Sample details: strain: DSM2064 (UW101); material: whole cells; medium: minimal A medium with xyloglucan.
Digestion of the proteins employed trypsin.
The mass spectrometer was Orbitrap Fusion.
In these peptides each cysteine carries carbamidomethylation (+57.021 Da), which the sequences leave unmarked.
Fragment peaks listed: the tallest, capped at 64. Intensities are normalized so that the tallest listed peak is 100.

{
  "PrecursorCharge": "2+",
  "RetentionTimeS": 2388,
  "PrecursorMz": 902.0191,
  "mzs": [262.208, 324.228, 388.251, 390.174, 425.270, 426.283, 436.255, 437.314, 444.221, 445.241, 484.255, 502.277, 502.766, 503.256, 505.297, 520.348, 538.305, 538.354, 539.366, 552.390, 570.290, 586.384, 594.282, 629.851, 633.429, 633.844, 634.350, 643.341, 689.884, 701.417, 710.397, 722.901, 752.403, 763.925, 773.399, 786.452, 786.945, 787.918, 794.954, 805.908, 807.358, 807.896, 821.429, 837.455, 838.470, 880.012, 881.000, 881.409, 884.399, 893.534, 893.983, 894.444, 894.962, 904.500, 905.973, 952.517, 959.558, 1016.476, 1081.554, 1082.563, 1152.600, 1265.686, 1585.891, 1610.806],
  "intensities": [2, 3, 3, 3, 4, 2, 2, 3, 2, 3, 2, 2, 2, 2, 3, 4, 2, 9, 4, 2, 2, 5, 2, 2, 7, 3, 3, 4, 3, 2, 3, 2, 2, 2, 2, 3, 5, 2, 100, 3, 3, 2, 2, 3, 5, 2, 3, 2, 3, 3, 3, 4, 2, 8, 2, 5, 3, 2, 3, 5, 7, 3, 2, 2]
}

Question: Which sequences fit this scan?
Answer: TIPLLLAENHDVVGLAK 99%

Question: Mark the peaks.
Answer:
324.228 internal IPL
388.251 y4
425.270 b4
520.348 b5-H2O
538.354 b5
586.384 y6
633.429 b6-H2O
689.884 y13^2
701.417 y7
786.452 y15-NH3^2
794.954 y15^2
838.470 y8
952.517 y9
1081.554 y10
1152.600 y11
1265.686 y12
1585.891 b15

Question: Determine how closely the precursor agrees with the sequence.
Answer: Against the calculated m/z of 902.0224, the error is -3.6 ppm.

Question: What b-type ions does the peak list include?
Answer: b4, b5 and b15.

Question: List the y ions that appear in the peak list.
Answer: y4, y6, y7, y8, y9, y10, y11, y12, y13 and y15.